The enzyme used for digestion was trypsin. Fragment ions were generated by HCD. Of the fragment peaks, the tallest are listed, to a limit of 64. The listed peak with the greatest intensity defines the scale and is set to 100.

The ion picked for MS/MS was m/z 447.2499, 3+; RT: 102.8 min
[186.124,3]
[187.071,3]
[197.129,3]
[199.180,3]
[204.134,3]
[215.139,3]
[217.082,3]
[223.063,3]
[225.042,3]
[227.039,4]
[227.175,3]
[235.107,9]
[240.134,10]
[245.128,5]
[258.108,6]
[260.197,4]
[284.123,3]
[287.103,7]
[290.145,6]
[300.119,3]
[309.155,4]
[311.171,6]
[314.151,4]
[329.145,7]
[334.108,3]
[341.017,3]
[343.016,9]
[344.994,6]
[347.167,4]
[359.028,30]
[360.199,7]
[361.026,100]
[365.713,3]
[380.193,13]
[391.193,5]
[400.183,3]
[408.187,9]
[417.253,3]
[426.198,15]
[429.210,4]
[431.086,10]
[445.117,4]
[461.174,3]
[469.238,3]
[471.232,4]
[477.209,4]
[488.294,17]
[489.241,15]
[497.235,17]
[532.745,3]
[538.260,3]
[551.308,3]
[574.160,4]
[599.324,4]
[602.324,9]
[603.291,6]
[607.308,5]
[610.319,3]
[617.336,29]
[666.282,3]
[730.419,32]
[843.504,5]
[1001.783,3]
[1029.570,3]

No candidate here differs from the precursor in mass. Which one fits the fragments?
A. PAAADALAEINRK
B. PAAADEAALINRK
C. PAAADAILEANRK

C (PAAADAILEANRK). Compare the matched b and y ions: 10 for A, 5 for B and 12 for C.

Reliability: almost certain, 99%
Annotated peaks:
m/z 240.13: b3
m/z 258.11: int. AAD
m/z 311.17: b4
m/z 329.15: int. AAAD
m/z 365.71: y6++
m/z 408.19: b5-H2O
m/z 417.25: y3
m/z 426.20: b5
m/z 469.24: a6
m/z 471.23: int. EANR
m/z 488.29: y4
m/z 497.24: b6
m/z 599.32: y5-H2O
m/z 610.32: b7
m/z 617.34: y5
m/z 730.42: y6
m/z 843.50: y7
m/z 1029.57: y9